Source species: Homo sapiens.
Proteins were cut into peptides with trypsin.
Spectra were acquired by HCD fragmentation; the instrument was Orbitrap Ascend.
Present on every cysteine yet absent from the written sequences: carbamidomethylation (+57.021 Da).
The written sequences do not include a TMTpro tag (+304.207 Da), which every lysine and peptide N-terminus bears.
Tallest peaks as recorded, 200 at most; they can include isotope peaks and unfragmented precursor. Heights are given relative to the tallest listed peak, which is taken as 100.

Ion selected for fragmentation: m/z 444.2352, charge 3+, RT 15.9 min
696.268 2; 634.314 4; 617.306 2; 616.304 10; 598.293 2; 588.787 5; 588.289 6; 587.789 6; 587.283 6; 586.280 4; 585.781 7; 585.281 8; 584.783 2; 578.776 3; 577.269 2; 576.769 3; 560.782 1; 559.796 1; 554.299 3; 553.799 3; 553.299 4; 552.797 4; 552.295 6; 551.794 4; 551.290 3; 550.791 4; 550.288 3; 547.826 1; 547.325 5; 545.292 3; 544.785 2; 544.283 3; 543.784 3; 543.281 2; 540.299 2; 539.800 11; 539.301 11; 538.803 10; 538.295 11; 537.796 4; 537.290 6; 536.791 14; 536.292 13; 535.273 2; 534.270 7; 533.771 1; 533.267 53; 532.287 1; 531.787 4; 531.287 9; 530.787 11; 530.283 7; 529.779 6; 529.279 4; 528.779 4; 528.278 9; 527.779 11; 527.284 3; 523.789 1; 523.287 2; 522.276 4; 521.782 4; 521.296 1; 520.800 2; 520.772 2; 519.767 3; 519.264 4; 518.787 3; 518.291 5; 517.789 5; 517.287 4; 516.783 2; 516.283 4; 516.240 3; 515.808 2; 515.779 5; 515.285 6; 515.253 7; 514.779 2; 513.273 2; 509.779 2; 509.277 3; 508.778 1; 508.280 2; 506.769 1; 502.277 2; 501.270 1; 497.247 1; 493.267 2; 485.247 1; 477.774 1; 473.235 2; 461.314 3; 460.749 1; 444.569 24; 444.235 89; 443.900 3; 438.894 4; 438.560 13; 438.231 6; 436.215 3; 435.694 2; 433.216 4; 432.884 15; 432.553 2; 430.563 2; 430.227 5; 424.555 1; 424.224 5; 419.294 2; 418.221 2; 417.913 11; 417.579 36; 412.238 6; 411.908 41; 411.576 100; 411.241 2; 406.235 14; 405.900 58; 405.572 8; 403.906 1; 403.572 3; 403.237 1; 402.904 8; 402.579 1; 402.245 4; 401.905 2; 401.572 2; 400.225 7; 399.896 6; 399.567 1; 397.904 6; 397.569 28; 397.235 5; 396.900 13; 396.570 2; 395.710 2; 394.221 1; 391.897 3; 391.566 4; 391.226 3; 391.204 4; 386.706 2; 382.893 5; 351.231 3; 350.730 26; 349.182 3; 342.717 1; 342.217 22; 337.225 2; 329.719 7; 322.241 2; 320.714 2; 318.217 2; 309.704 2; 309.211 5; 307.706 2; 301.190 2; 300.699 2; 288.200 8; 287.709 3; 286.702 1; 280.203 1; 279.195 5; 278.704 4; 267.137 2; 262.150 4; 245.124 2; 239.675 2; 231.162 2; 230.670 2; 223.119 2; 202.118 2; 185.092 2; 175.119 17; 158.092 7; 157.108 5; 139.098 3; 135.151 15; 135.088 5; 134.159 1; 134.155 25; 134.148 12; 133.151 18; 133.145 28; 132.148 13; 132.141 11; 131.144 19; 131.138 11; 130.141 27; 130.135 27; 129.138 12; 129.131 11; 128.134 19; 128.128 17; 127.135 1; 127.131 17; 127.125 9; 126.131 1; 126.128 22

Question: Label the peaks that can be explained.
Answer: y1 +R 175.119, y2 +S 262.150, y3 +S 349.182, y4 +S 436.215, y5 +P 533.267, y5 2+ 267.137, y7 2+ +RT[Phospho] 435.694, b1 +R 461.314, b1 2+ 231.162, b2 2+ +R 309.211, y1-H2O 157.108, y1-NH3 158.092, y2-NH3 245.124, y5-H2O 515.253, y5-NH3 516.240, y6-H3PO4 616.304, y6-H2O 696.268, y7-H3PO4 2+ 386.706, b2-NH3 2+ 300.699, b3-H3PO4 2+ 350.730, b3-NH3 2+ 391.204, p-H3PO4 3+ 411.576, p-H2O 3+ 438.231, p-NH3 3+ 438.560, p 3+ 444.235, tag reporter 126.128, tag reporter 126.131, tag reporter 127.125, tag reporter 127.131, tag reporter 127.135, tag reporter 128.128, tag reporter 128.134, tag reporter 129.131, tag reporter 129.138, tag reporter 130.135, tag reporter 130.141, tag reporter 131.138, tag reporter 131.144, tag reporter 132.141, tag reporter 132.148, tag reporter 133.145, tag reporter 133.151, tag reporter 134.148, tag reporter 134.155, tag reporter 134.159, tag reporter 135.151, b3-H3PO4 2+ isotope 351.231, p-H3PO4 3+ isotope 411.908, p-NH3 3+ isotope 438.894, p 3+ isotope 444.569, y5 isotope 534.270, y5 2nd isotope 535.273, y6-H3PO4 isotope 617.306

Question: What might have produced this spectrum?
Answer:
1. RRT[Phospho]PSSSR 99%